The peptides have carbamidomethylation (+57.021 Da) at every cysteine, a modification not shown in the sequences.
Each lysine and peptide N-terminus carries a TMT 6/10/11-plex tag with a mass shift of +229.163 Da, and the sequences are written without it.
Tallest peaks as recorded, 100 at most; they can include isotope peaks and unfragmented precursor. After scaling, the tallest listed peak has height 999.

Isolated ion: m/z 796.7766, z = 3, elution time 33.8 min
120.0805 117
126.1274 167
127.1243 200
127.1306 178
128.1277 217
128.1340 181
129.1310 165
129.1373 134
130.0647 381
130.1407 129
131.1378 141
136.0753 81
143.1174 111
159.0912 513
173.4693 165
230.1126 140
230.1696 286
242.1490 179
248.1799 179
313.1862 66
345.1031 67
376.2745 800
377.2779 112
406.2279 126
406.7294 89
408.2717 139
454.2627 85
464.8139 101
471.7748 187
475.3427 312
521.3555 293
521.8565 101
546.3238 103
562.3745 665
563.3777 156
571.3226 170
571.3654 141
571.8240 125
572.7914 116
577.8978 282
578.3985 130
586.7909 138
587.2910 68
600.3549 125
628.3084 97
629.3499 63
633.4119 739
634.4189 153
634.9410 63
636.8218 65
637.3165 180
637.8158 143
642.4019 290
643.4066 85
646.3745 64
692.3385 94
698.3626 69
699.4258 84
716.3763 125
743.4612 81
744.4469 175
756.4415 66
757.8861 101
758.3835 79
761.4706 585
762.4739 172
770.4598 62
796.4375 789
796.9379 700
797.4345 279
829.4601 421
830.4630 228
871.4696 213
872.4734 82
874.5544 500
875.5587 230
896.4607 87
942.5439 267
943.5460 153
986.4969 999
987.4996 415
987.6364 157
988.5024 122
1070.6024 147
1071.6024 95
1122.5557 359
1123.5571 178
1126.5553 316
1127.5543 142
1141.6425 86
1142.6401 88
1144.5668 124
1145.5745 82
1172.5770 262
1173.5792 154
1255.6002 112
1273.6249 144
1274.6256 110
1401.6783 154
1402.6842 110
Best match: IEVAGGDDWTQILQASVK
Probability correct: 0.99
Modifications: only the fixed ones
Monoisotopic mass: 2387.3102 Da
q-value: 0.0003
Source protein: Nucleoporin NUP145 (NUP145, G0SAK3)
Measured neutral mass: 2387.308 Da
Marked peaks: 126.1274 [reporter]; 127.1243 [reporter]; 127.1306 [reporter]; 128.1277 [reporter]; 128.1340 [reporter]; 129.1310 [reporter]; 129.1373 [reporter]; 130.1407 [reporter]; 131.1378 [reporter]; 159.0912 [imm(W)]; 230.1126 [int(TQ)]; 230.1696 [whole tag]; 242.1490 [int(QI)]; 313.1862 [int(LQA)]; 345.1031 [int(GGDD)]; 376.2745 [y(1)+]; 377.2779 [y(1)+ iso1]; 475.3427 [y(2)+]; 562.3745 [y(3)+]; 563.3777 [y(3)+ iso1]; 571.3654 [b(3)+]; 633.4119 [y(4)+]; 634.4189 [y(4)+ iso1]; 642.4019 [b(4)+]; 643.4066 [b(4)+ iso1]; 699.4258 [b(5)+]; 743.4612 [y(5)-H2O+]; 744.4469 [y(5)-NH3+]; 756.4415 [b(6)+]; 761.4706 [y(5)+]; 762.4739 [y(5)+ iso1]; 871.4696 [b(7)+]; 872.4734 [b(7)+ iso1]; 874.5544 [y(6)+]; 875.5587 [y(6)+ iso1]; 986.4969 [b(8)+]; 987.4996 [b(8)+ iso1]; 987.6364 [y(7)+]; 988.5024 [b(8)+ iso2]; 1172.5770 [b(9)+]; 1173.5792 [b(9)+ iso1]; 1273.6249 [b(10)+]; 1274.6256 [b(10)+ iso1]; 1401.6783 [b(11)+]; 1402.6842 [b(11)+ iso1]

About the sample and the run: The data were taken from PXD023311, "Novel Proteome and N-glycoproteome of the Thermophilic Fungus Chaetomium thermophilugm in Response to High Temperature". The sample was sourced from Thermochaetoides thermophila. Sample details: strain: CGMCC 3.17990; material: mycelium; medium: CCM medium; time: 3 days growth; temperature: 30, 50 and 55 °C mixed in one TMT set; fraction: 7. Digested with trypsin. Setup: Q Exactive Plus, HCD.